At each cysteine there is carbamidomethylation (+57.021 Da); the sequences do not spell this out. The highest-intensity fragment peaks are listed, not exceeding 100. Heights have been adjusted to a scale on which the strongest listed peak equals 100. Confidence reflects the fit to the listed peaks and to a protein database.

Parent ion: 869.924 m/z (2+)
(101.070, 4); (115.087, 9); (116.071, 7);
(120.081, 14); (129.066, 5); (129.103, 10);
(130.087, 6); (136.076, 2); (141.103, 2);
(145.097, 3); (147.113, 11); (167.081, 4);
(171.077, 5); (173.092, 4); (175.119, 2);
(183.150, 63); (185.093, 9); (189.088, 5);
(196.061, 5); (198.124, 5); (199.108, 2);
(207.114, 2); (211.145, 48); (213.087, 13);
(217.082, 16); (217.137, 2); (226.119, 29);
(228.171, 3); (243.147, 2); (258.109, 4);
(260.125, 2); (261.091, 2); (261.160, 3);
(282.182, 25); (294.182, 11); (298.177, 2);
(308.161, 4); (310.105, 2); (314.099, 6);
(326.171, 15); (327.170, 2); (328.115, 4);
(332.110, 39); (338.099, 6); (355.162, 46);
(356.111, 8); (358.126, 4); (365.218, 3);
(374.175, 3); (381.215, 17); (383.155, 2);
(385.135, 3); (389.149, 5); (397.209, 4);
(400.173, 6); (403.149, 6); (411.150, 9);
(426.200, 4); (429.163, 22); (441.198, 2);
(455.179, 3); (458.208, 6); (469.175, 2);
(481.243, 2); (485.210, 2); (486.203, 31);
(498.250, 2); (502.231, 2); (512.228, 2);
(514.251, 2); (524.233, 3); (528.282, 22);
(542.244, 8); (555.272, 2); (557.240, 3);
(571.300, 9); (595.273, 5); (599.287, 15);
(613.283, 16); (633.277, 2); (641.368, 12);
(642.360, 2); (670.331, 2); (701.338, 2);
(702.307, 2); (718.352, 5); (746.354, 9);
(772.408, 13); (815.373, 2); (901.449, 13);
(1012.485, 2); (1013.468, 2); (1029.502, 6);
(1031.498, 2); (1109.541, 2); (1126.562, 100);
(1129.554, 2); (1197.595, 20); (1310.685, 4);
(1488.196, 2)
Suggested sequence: TDDPLAPQEMLFSFK (near certain)
Chemical formula: C79H119N17O25S
Bonds covered: 13 of 14
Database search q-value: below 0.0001
Measured neutral mass: 1737.833 Da
Ion assignments:
147.113 y1+
294.182 y2+
381.215 y3+
528.282 y4+
641.368 y5+
772.408 y6+
901.449 y7+
1029.502 y8+
1126.562 y9+
1197.595 y10+
1310.685 y11+
217.082 b2+
332.110 b3+
429.163 b4+
542.244 b5+
613.283 b6+
129.103 y1-H2O+
130.087 y1-NH3+
1012.485 y8-NH3+
1109.541 y9-NH3+
555.272 y9-NH3++
314.099 b3-H2O+
411.150 b4-H2O+
524.233 b5-H2O+
595.273 b6-H2O+
189.088 a2+
514.251 a5+
183.150 int. PL-CO
185.093 int. DP-CO
198.124 int. PQ-CO
211.145 int. PL
213.087 int. DP
226.119 int. PQ
258.109 int. QE
261.091 int. EM
261.160 int. LF
282.182 int. PLA
326.171 int. DPL
328.115 int. DDP
355.162 int. PQE
374.175 int. EML
389.149 int. QEM
397.209 int. DPLA
426.200 int. APQE
441.198 int. DDPL
486.203 int. PQEM
502.231 int. QEML
599.287 int. PQEML
746.354 int. PQEMLF
101.070 immonium Q
120.081 immonium F

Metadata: Conditions of this sample: material: cell pellet. Proteins were proteolysed with trypsin. Acquired on Q Exactive.